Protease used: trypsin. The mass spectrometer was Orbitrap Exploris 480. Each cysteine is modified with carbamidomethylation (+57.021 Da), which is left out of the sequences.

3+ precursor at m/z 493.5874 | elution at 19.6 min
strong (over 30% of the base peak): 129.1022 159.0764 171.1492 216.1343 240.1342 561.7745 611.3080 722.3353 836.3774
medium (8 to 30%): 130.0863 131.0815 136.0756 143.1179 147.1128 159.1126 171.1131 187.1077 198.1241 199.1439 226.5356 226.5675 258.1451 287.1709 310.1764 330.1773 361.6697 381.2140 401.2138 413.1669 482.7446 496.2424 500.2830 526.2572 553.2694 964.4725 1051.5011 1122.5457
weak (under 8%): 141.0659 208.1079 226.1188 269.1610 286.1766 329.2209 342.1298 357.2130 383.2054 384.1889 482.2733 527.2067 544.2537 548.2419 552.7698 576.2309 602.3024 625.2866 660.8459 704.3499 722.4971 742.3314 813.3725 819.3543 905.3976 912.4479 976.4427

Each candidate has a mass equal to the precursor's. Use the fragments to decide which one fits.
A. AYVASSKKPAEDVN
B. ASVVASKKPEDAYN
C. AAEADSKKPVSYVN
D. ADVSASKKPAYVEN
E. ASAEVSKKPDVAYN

B; ASVVASKKPEDAYN. The b and y ions that match come to 1 for A, 12 for B, 2 for C, 2 for D and 3 for E.

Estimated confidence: high
Labelled peaks:
ion	m/z
a2	131.0815
Y immonium	136.0756
b2-H2O	141.0659
b2	159.0764
b3-H2O	240.1342
b3	258.1451
internal ASK-H2O	269.1610
internal SVV	286.1766
internal ASK	287.1709
a4	329.2209
internal PED	342.1298
b4	357.2130
internal PEDA	413.1669
y8++	482.7446
y9++	526.2572
y10-H2O++	552.7698
y10++	561.7745
internal PEDAY	576.2309
y11-H2O++	602.3024
y11++	611.3080
y12++	660.8459
y7-NH3	819.3543
y7	836.3774
y8	964.4725
y9	1051.5011
y10	1122.5457